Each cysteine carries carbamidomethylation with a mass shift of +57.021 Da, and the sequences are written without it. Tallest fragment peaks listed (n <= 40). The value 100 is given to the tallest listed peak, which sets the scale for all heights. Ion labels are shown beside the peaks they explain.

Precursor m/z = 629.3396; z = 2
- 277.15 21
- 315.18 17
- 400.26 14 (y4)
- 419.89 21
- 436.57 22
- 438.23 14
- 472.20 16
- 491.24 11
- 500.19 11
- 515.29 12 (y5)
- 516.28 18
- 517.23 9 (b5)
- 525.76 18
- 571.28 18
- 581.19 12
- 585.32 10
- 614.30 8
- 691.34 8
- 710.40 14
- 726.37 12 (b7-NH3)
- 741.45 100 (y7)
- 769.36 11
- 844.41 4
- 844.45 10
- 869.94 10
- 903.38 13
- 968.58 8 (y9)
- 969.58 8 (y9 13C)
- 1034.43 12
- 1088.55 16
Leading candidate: SSDNILIDGPVK, probability 0.90
Chemical formula: C54H92N14O20 | Calculated monoisotopic mass: 1256.6612 Da | Precursor error: +2.7 ppm | Matched intensity: 34% | Backbone bonds with an ion: 4 of 11 | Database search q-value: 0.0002 | Protein: Transporter, hypothetical (BruAb1_0302, Q57F79) | Position in protein: 333-344 | Measured neutral mass: 1256.665 Da | Residues whose order the peaks leave open: S1-D3, N4-I5, G9-K12

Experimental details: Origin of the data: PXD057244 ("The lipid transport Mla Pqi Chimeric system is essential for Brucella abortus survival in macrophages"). Sample organism: Brucella abortus. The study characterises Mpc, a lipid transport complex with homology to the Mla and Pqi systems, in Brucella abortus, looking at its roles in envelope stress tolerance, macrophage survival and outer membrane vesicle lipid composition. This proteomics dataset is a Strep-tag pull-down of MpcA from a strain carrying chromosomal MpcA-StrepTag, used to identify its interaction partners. Experimental condition: material: cell lysate; extract: Strep-tag affinity pull-down of MpcA (MagStrep XT beads). Proteolysis was carried out with trypsin. The mass spectrometer was timsTOF Pro.